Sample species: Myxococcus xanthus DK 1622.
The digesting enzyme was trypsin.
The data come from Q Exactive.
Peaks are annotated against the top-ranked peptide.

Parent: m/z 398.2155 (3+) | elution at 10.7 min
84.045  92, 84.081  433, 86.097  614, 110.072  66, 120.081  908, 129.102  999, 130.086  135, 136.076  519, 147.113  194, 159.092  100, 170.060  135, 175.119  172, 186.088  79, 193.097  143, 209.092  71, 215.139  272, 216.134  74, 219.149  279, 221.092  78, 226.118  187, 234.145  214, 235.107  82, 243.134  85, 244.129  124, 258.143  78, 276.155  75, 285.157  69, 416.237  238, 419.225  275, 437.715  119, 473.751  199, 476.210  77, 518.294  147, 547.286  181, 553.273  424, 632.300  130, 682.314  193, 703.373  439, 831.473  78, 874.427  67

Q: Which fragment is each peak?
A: 147.113 -> y1, 234.145 -> y2, 419.225 -> y4, 518.294 -> y5, 703.373 -> y7, 831.473 -> y8, 416.237 -> y8^2, 473.751 -> y9^2, 547.286 -> b5, 129.102 -> y1-H2O, 130.086 -> y1-NH3, 216.134 -> y2-H2O, 219.149 -> a2, 285.157 -> internal GQV, 84.045 -> immonium Q-NH3, 84.081 -> immonium K-NH3, 120.081 -> immonium F

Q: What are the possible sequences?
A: VFDKGQVGQSK (99%)